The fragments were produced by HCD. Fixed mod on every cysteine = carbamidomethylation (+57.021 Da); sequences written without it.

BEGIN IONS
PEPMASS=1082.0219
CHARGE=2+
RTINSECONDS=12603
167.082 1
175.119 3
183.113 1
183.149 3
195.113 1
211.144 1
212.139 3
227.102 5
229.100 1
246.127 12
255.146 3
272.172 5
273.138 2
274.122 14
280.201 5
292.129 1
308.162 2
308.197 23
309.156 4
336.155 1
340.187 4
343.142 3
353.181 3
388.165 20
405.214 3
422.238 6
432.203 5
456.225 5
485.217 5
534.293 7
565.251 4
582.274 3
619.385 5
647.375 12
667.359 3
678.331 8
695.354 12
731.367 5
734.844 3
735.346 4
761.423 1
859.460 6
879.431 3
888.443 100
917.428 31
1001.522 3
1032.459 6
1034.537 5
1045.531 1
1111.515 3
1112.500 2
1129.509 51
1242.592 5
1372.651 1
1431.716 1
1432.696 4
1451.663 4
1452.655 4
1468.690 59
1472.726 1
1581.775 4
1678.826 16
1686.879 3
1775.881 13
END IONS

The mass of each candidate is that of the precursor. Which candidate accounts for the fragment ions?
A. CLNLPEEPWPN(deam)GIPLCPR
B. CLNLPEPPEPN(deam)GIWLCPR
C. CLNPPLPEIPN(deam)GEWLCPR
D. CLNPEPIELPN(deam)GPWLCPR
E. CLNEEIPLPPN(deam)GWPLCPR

Best fit: C
Matches among the b and y ions: 7 for A, 10 for B, 20 for C, 11 for D and 7 for E.

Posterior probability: 0.99
Fragment assignments: y15++ 888.443; y12 1468.690; y9 1129.509; y7 917.428; int. PPL 308.197; b3 388.165; y14 1678.826; b2 274.122; y15 1775.881; int. PPLPEI 647.375; b6 695.354; a2 246.127; b6-NH3 678.331; int. PPLPE 534.293; int. LNPP 422.238; y8 1032.459; y3 432.203; y10 1242.592; b9 1034.537; y5 731.367; b4 485.217; y2 272.172; int. PE 227.102; y12++ isotope 735.346; y12-NH3 isotope 1452.655; y13 1581.775; int. NPP 309.156; int. LPE 340.187; y12-NH3 1451.663; a6 667.359; y15-H2O++ 879.431; y12++ 734.844; int. PL-CO 183.149; y1 175.119; b5 582.274; y2-NH3 255.146; int. PP 195.113; int. PL 211.144